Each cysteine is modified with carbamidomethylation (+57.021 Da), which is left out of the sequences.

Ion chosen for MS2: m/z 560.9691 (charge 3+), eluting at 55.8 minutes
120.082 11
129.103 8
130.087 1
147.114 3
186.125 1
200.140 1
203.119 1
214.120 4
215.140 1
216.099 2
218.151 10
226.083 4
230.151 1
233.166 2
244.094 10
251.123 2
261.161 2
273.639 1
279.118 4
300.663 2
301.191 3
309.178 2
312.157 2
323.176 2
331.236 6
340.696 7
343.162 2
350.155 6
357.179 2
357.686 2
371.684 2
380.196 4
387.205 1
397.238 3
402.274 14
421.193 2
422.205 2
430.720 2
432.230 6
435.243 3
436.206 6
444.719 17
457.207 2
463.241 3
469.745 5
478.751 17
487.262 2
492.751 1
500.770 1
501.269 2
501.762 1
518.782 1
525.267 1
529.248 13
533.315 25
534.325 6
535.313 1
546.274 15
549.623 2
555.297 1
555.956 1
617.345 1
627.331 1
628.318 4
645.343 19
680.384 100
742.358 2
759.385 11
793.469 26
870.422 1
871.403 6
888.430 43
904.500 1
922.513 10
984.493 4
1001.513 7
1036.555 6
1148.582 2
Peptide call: KTAMNVNEIFMAIAK 99%
Mods: none | Calculated mass: 1679.8739 Da | Precursor mass error: +6.9 ppm | Matched intensity: 88% | Bonds covered: 13 of 14 | From protein: Ras-related protein Rab-5C (RAB5C, P51148) | Location: 166-180 | Residues whose order the peaks leave open: K1-T2
Fragment matches: 120.08 (imm F); 129.10 (y1-18); 130.09 (y1-17); 147.11 (y1); 186.13 (int. NV-28); 200.14 (y2-18); 214.12 (int. NV); 216.10 (int. NE-28); 218.15 (y2); 226.08 (int. NE-18); 230.15 (b2); 233.17 (int. IF-28); 244.09 (int. NE); 251.12 (int. FM-28); 261.16 (int. IF); 273.64 (b5^2); 279.12 (int. FM); 301.19 (b3); 323.18 (b6^2); 331.24 (y3); 340.70 (y6^2); 343.16 (int. VNE); 350.16 (int. FMA); 357.18 (int. NEI); 371.68 (b7-17^2); 380.20 (b7^2); 397.24 (y7^2); 402.27 (y4); 432.23 (b4); 436.21 (b8-17^2); 444.72 (b8^2); 457.21 (int. NVNE); 463.24 (int. IFMA); 492.75 (b9-17^2); 518.78 (y9^2); 529.25 (b5-17); 533.32 (y5); 546.27 (b5); 555.30 (parent-17^3); 617.35 (a6); 627.33 (b6-18); 628.32 (b6-17); 645.34 (b6); 680.38 (y6); 742.36 (b7-17); 759.39 (b7); 793.47 (y7); 870.42 (b8-18); 871.40 (b8-17); 888.43 (b8); 904.50 (y8-18); 922.51 (y8); 984.49 (b9-17); 1001.51 (b9); 1036.56 (y9); 1148.58 (b10)

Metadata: Taxonomy: Homo sapiens. How were the ions fragmented? By HCD.